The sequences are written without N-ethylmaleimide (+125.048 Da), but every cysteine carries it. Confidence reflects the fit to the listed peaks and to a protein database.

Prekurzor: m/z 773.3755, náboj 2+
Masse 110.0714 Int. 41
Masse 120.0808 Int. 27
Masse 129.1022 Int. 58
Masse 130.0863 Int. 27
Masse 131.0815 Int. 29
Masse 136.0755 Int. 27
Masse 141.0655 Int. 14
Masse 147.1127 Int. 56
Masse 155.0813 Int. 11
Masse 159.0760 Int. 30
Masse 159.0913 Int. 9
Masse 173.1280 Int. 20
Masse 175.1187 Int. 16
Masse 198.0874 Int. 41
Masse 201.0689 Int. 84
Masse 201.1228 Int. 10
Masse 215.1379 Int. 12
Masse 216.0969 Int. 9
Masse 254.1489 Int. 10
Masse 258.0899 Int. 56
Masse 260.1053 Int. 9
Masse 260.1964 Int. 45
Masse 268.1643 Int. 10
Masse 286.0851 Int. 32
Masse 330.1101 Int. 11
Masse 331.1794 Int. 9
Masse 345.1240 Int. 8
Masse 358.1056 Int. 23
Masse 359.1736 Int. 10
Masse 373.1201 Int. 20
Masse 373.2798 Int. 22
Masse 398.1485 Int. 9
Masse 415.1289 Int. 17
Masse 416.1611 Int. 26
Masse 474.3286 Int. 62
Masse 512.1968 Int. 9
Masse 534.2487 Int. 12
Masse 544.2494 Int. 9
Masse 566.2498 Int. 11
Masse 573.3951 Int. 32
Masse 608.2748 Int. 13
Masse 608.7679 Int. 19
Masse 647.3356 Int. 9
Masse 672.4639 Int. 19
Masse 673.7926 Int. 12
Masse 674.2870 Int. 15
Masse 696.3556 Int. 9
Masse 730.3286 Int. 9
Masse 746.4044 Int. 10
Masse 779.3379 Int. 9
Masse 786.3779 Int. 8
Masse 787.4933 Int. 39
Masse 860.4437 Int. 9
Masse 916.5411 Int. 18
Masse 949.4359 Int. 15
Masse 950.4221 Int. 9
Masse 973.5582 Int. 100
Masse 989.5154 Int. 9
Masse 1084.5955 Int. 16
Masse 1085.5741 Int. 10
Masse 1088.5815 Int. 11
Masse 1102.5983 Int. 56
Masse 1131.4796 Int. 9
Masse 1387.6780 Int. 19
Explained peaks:
147.11 y1+
260.20 y2+
373.28 y3+
474.33 y4+
573.40 y5+
672.46 y6+
787.49 y7+
916.54 y8+
973.56 y9+
1102.60 y10+
1387.68 y12+
159.08 b2+
216.10 b3+
129.10 y1-H2O+
130.09 y1-NH3+
1084.60 y10-H2O+
1085.57 y10-NH3+
141.07 b2-H2O+
198.09 b3-H2O+
131.08 a2+
173.13 int VT-CO
201.12 int VT
215.14 int TL
258.09 int GC-CO
286.09 int GC
330.11 int CE-CO
358.11 int CE
373.12 int SGC
415.13 int GCE
Candidate sequences: {"ASGCEGEDVVTLLK": "99%"}
Modifications: only the fixed ones
Calculated mass: 1544.7392 Da
Precursor error: -1.8 ppm
Intensity explained: 63%
Bond coverage: 12 of 13
Species: Rattus norvegicus

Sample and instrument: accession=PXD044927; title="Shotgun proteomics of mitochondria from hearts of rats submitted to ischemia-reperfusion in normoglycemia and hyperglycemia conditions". Sample organism: Rattus norvegicus. Study of how hyperglycemia affects heart sensitivity to ischemia-reperfusion. Isolated rat hearts were perfused ex vivo with normoglycemic or hyperglycemic Krebs-Henseleit buffer and submitted to ischemia-reperfusion, and cardiac mitochondria were analysed by label-free shotgun proteomics. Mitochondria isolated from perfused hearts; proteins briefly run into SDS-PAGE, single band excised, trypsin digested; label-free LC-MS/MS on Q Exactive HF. The sample: material: cardiac mitochondria; treatment: ex vivo ischemia-reperfusion; medium: hyperglycemic Krebs-Henseleit buffer. The digestion used trypsin. The data come from Q Exactive HF.